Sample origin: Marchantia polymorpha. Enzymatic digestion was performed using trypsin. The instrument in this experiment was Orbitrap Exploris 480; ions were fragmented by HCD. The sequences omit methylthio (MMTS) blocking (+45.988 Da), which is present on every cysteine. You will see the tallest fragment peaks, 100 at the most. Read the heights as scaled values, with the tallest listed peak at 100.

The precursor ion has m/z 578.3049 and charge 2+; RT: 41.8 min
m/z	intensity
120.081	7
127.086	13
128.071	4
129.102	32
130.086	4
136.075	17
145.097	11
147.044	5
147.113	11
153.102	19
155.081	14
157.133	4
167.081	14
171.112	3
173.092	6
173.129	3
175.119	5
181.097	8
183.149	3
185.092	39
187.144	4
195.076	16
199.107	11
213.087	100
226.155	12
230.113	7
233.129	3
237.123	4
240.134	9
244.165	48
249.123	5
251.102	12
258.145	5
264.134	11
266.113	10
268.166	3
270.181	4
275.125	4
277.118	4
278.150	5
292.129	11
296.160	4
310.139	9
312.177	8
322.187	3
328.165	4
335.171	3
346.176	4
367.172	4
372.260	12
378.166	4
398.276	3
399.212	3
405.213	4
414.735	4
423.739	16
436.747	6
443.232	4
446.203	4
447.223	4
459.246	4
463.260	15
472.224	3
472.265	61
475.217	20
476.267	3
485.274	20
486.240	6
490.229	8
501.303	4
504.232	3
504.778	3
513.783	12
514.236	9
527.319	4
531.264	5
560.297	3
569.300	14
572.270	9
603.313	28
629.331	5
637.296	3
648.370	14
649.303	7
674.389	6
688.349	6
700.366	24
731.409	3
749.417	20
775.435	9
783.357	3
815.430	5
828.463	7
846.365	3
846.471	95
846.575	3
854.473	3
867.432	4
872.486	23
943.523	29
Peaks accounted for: no ion series assigned
Candidate: not identified